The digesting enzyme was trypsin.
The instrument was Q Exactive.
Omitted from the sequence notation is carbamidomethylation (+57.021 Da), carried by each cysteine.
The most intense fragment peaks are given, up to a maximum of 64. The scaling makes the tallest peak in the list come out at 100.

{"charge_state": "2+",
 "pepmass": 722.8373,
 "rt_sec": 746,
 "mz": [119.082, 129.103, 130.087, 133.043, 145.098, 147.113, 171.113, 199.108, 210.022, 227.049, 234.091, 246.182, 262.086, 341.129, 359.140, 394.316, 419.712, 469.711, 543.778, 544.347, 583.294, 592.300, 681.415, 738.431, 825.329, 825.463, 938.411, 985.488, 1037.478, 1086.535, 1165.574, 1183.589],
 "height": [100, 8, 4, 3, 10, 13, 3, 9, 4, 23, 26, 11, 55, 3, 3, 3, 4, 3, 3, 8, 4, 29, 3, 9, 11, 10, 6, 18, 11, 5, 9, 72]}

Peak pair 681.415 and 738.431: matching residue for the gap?
The interval measures 57.016 and matches glycine (G), residue mass 57.021.

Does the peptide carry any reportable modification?
No, none.

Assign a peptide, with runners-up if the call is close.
{"TCPTCSGHGQIVK": "secure, 99%"}

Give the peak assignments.
y1-H2O (129.103); y1-NH3 (130.087); imm(C(cam)) (133.043); y1 (147.113); int(PT-CO) (171.113); int(PT) (199.108); a2 (234.091); y2 (246.182); b2 (262.086); b3-H2O (341.129); b3 (359.140); y10++ (543.778); y5 (544.347); y11-H2O++ (583.294); y11++ (592.300); y6 (681.415); y7 (738.431); y8 (825.463); y9 (985.488); y10 (1086.535); y11-H2O (1165.574); y11 (1183.589)

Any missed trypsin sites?
None present.